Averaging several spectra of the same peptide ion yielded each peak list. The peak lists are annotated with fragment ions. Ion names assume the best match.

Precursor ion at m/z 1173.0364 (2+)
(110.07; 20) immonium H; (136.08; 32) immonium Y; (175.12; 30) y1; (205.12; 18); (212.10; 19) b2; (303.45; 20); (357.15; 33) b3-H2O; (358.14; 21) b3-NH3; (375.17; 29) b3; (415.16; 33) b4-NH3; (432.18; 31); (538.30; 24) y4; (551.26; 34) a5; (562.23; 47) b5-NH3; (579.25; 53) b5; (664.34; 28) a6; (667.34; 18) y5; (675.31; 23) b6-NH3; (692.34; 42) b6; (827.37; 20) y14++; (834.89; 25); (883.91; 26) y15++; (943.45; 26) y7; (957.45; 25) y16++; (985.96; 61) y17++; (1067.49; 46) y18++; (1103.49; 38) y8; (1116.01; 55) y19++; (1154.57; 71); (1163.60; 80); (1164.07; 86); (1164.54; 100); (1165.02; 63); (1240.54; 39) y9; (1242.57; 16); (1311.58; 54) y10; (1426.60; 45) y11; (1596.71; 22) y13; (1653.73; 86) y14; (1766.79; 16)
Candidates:
* NPYGFIGGIDAHC[Carbamidomethyl]FEESYLR: high, 99%
Elemental formula: C106H149N27O32S | Calculated mass: 2344.0583 Da | Share of listed intensity explained: 66% | Cleavages seen: 15 of 19 | Protein: Inducible ornithine decarboxylase (speF, P24169) | Position in protein: 247-266 | Organism: Escherichia coli | Order not fixed by the main ion series: G8-I9, F14-E15, S17-L19

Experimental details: Species sampled: Escherichia coli. Fragmented by HCD.